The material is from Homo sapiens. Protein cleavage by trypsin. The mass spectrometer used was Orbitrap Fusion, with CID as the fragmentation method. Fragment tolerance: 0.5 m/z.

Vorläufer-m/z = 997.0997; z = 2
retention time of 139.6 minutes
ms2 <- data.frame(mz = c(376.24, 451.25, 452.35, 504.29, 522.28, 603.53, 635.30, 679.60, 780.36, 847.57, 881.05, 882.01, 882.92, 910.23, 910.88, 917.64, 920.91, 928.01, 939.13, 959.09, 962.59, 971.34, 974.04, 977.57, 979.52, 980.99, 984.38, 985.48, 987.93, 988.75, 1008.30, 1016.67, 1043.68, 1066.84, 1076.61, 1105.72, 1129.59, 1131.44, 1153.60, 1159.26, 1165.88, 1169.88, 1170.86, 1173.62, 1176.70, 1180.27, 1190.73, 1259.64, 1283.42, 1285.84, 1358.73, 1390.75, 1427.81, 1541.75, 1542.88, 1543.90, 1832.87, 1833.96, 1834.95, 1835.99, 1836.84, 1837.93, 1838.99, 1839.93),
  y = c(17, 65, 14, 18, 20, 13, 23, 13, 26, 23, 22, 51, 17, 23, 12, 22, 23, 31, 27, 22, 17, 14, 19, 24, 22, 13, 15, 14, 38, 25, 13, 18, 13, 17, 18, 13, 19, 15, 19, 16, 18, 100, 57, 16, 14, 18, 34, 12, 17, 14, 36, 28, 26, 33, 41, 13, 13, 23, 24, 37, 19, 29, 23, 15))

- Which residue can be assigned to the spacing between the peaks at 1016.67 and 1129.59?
  Subtraction gives 112.92, which matches the residue mass of leucine or isoleucine (L/I) (113.08).

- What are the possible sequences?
  [TMTpro]-AQVSLNVLNDLAK[TMTpro]
ID confidence: 0.99

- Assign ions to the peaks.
  451.25: y1 +K[TMTpro] | 522.28: y2 +A | 635.30: y3 +L | 977.57: y6 +LND | 1076.61: y7 +V | 1190.73: y8 +N | 1390.75: y10 +SL | 376.24: b1 +[TMTpro]-A | 504.29: b2 +Q | 917.64: b6 | 1016.67: b7 +V | 1129.59: b8 +L | 1358.73: b10 +ND | 1542.88: b12 +LA | 1173.62: y8-NH3 | 987.93: parent-H2O++ | 452.35: y1 isotope | 1543.90: b12 isotope

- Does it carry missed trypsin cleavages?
  No missed cleavages.